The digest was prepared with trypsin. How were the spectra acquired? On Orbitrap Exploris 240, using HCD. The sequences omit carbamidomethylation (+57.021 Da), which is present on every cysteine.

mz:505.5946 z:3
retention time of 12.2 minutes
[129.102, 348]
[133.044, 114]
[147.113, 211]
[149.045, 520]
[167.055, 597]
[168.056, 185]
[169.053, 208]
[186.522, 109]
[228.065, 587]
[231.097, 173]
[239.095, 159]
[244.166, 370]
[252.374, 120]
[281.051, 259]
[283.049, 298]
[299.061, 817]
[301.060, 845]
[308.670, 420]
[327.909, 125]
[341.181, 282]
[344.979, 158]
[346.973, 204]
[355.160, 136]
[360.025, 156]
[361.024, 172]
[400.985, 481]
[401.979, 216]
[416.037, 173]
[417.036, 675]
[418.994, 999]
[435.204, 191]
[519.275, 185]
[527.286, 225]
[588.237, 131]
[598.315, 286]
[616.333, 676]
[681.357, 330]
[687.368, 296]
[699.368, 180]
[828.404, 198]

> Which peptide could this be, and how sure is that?
KETPAATEAPSSTPK
Conf.: high, 99%

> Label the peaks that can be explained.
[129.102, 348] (y1-H2O)
[133.044, 114] (none)
[147.113, 211] (y1)
[149.045, 520] (none)
[167.055, 597] (none)
[168.056, 185] (none)
[169.053, 208] (none)
[186.522, 109] (none)
[228.065, 587] (none)
[231.097, 173] (none)
[239.095, 159] (none)
[244.166, 370] (y2)
[252.374, 120] (none)
[281.051, 259] (none)
[283.049, 298] (none)
[299.061, 817] (none)
[301.060, 845] (none)
[308.670, 420] (y6^2)
[327.909, 125] (none)
[341.181, 282] (b3-H2O)
[344.979, 158] (none)
[346.973, 204] (none)
[355.160, 136] (none)
[360.025, 156] (none)
[361.024, 172] (none)
[400.985, 481] (none)
[401.979, 216] (none)
[416.037, 173] (none)
[417.036, 675] (none)
[418.994, 999] (none)
[435.204, 191] (none)
[519.275, 185] (y5)
[527.286, 225] (b5)
[588.237, 131] (none)
[598.315, 286] (b6)
[616.333, 676] (y6)
[681.357, 330] (b7-H2O)
[687.368, 296] (y7)
[699.368, 180] (b7)
[828.404, 198] (b8)

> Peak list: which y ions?
y1, y2, y5, y6 and y7.